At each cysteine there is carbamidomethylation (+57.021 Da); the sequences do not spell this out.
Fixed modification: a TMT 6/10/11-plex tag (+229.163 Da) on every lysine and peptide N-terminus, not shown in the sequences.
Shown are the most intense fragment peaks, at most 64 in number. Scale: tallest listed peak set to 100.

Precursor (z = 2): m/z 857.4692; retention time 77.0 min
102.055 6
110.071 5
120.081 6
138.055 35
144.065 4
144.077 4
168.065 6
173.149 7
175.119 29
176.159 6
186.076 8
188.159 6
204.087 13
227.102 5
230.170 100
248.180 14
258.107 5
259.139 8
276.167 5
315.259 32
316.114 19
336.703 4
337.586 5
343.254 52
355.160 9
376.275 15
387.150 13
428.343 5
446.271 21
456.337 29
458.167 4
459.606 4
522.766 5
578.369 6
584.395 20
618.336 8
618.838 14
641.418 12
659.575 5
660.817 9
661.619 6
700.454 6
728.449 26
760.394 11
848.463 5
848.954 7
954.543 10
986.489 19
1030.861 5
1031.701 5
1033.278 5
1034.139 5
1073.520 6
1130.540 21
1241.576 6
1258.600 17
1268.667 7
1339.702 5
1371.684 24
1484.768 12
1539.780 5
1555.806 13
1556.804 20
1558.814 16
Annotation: 175.119: y1 | 276.167: y2 | 446.271: y4 | 760.394: y7 | 986.489: y9 | 1073.520: y10 | 1130.540: y11 | 1258.600: y12 | 1371.684: y13 | 343.254: b1 | 456.337: b2 | 584.395: b3 | 641.418: b4 | 728.449: b5 | 954.543: b7 | 1268.667: b10 | 1339.702: b11 | 259.139: y2-17 | 1241.576: y12-17 | 315.259: a1 | 428.343: a2 | 700.454: a5 | 848.463: prec-18^2 | 848.954: prec-17^2 | 227.102: int. PE | 258.107: int. EQ | 355.160: int. PEQ | 102.055: imm. E | 230.170: tag ion
Candidates: {"LLQGSPEQGEAVTR": "secure, 99%"}
Molecular formula: C70[13C]4H125N20[15N]O25 | Monoisotopic mass: 1712.9260 Da | Cleavages seen: 10 of 13 | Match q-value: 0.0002 | Protein: U6 snRNA (guanine-N(2))-methyltransferase THUMPD2 (Thumpd2, Q9CZB3) | Residues: 168-181 | Taxon: Mus musculus | Observed mass: 1712.924 Da | Order not shown by the fragments: P6-E7, Q8-E10

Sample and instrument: Material from Mus musculus was analysed. Conditions of this sample: material: primary lung fibroblasts; tmt channels: control, hypoosmotic, hyperosmotic, low temperature, high temperature (duplicates) mixed in one run. Cleavage enzyme: trypsin. Measured on Q Exactive (HCD).